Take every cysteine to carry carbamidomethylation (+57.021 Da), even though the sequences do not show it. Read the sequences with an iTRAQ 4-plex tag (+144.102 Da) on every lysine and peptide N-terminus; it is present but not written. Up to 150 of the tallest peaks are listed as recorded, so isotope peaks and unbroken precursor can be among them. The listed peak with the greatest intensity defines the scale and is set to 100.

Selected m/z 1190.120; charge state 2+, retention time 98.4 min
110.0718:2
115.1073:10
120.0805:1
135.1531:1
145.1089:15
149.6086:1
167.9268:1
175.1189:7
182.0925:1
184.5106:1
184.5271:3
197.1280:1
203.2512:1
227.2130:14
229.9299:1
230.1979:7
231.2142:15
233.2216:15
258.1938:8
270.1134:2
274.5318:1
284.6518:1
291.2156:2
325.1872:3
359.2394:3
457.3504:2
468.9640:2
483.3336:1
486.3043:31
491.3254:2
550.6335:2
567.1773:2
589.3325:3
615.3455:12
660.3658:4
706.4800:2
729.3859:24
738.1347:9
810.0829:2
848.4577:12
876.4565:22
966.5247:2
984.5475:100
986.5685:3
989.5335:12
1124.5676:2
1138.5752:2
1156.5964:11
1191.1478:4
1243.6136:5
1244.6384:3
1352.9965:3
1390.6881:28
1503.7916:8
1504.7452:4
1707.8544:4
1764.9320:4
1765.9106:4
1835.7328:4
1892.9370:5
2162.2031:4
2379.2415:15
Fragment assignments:
ion	m/z
tag reporter	115.1073
immonium F	120.0805
intact tag	145.1089
y1	175.1189
int PV	197.1280
a1	230.1979
b1	258.1938
int PVQ	325.1872
y3	359.2394
b3	486.3043
y5	589.3325
b4	615.3455
y6	660.3658
b6	729.3859
a7	848.4577
b7	876.4565
y9-H2O	966.5247
y9	984.5475
b8	989.5335
y11-H2O	1138.5752
y11	1156.5964
y12	1243.6136
y13	1390.6881
y14	1503.7916
y16	1707.8544
precursor	2379.2415
Suggested sequence: ILDEGGFIFSGDPVQATEALR [99%]
Chemical formula: C104[13C]3H167N26[15N]O34; Theoretical neutral mass: 2378.2240 Da; Share of listed intensity explained: 74%; Bond coverage: 14 of 20; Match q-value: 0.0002; Measured neutral mass: 2378.225 Da; Residues the ladder does not order: L2-D3, G11-D12, P13-Q15, T17-E18, A19-L20

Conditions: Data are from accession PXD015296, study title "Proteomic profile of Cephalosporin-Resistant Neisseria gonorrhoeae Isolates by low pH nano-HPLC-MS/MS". The sample was obtained from Neisseria gonorrhoeae. Experimental condition: material: cells; medium: GC agar; time: 20 h growth; extract: whole-cell lysate, tryptic peptides; itraq channels: reference strain ATCC 49226 (114) and three cephalosporin-resistant clinical isolates (115, 116, 117). Digestion protease: trypsin. These spectra were measured on Q Exactive.